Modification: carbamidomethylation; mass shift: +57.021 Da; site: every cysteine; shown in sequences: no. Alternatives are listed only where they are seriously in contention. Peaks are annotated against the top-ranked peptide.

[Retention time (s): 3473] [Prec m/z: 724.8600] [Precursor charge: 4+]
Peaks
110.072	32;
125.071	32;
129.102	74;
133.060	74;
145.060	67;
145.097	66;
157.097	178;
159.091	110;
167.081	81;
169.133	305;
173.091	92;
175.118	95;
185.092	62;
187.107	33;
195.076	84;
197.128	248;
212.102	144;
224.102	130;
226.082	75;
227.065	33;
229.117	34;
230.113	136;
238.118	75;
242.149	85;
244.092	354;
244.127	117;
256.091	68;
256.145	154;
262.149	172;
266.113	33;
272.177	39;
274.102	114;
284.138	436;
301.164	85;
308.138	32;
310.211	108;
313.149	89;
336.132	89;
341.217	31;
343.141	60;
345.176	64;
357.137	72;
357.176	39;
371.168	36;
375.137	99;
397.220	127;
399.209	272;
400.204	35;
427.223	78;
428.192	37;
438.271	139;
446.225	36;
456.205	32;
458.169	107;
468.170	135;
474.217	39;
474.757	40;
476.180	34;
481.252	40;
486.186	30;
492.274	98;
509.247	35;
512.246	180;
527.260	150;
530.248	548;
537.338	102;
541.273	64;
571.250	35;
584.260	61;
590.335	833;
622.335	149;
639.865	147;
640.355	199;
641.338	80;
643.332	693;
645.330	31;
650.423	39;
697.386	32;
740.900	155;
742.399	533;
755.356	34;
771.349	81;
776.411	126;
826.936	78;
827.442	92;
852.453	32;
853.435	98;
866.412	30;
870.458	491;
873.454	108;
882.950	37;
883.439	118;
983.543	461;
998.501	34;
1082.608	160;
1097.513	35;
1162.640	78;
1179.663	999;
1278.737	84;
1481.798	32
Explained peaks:
| m/z | ion |
|---|---|
| 175.118 | y1 |
| 262.149 | y2 |
| 399.209 | y3 |
| 530.248 | y4 |
| 643.332 | y5 |
| 742.399 | y6 |
| 870.458 | y7 |
| 983.543 | y8 |
| 492.274 | y8^2+ |
| 1082.608 | y9 |
| 1179.663 | y10 |
| 590.335 | y10^2+ |
| 1278.737 | y11 |
| 639.865 | y11^2+ |
| 697.386 | y12^2+ |
| 740.900 | y13^2+ |
| 776.411 | y14^2+ |
| 826.936 | y15^2+ |
| 157.097 | b2 |
| 244.127 | b3 |
| 527.260 | b5 |
| 883.439 | b8 |
| 512.246 | y4-18 |
| 852.453 | y7-18 |
| 853.435 | y7-17 |
| 427.223 | y7-17^2+ |
| 1162.640 | y10-17 |
| 882.950 | y16-17^2+ |
| 998.501 | y18-18^2+ |
| 509.247 | b5-18 |
| 622.335 | b6-18 |
| 866.412 | b8-17 |
| 1097.513 | b10-18 |
| 129.102 | a2 |
| 145.060 | internal-GS |
| 145.097 | internal-TA-28 |
| 167.081 | internal-SP-18 |
| 169.133 | internal-VP-28 |
| 173.091 | internal-TA |
| 185.092 | internal-SP |
| 197.128 | internal-VP |
| 229.117 | internal-ID |
| 242.149 | internal-LQ |
| 244.092 | internal-DQ |
| 256.091 | internal-ASD-18 |
| 256.145 | internal-PW-28 |
| 274.102 | internal-ASD |
| 284.138 | internal-PW |
| 310.211 | internal-PVL |
| 341.217 | internal-VLQ |
| 357.176 | internal-IDQ |
| 371.168 | internal-SPW |
| 397.220 | internal-PWI |
| 428.192 | internal-GSPW |
| 438.271 | internal-PVLQ |
| 476.180 | internal-DQMT |
| 537.338 | internal-PVLQV |
| 650.423 | internal-PVLQVI |
| 771.349 | internal-PWIDQM |
| 110.072 | imm(H) |
| 159.091 | imm(W) |
| 827.442 | y15^2+ isotope |
Call: VGSPWIDQMTQ[Deamidated]TASDVPVLQVIMHSR, 80%; VGSPWIDQ[Deamidated]MTQTASDVPVLQVIMHSR, 15%
The peaks do not settle the modification site.
From protein: Probable threonine protease PRSS50 (PRSS50, Q9UI38); Position in protein: 166-191

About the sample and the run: Species sampled: Homo sapiens. enzyme=trypsin. Frag. method: HCD.